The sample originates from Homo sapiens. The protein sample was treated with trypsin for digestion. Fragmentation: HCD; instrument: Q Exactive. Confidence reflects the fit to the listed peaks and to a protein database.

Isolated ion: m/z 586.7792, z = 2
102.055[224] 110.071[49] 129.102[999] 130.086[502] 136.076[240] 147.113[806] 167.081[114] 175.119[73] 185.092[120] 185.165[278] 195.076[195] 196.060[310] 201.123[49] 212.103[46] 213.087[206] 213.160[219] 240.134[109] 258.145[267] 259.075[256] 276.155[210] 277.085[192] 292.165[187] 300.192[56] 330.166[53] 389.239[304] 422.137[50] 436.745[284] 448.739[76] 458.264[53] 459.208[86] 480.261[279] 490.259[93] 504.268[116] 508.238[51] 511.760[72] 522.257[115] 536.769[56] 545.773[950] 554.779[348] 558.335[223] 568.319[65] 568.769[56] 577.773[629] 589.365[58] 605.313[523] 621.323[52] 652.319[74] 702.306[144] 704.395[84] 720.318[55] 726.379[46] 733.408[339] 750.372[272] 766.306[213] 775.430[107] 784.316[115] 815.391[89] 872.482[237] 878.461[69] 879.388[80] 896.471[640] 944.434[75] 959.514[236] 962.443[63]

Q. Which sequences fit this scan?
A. EM[+15.9949]YKTDLEK
Estimated probability: 99%

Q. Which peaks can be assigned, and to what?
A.
* 102.06 = a1
* 129.10 = y1-H2O
* 130.09 = y1-NH3
* 136.08 = imm Y
* 147.11 = y1
* 213.09 = b2-CH4SO
* 258.15 = y2-H2O
* 259.08 = b2-H2O
* 276.16 = y2
* 277.09 = b2
* 292.17 = internal YK
* 330.17 = internal TDL
* 389.24 = y3
* 422.14 = b3-H2O
* 448.74 = y7 2+
* 458.26 = internal KTDL
* 459.21 = internal TDLE
* 490.26 = y8-CH4SO 2+
* 504.27 = y4
* 508.24 = internal YKTD
* 522.26 = y8 2+
* 554.78 = p-CH4SO 2+
* 577.77 = p-H2O 2+
* 605.31 = y5
* 720.32 = b6-CH4SO
* 733.41 = y6
* 766.31 = b6-H2O
* 784.32 = b6
* 878.46 = y7-H2O
* 879.39 = b7-H2O
* 896.47 = y7
* 962.44 = b8-CH4SO

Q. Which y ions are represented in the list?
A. y1, y2, y3, y4, y5, y6, y7 and y8.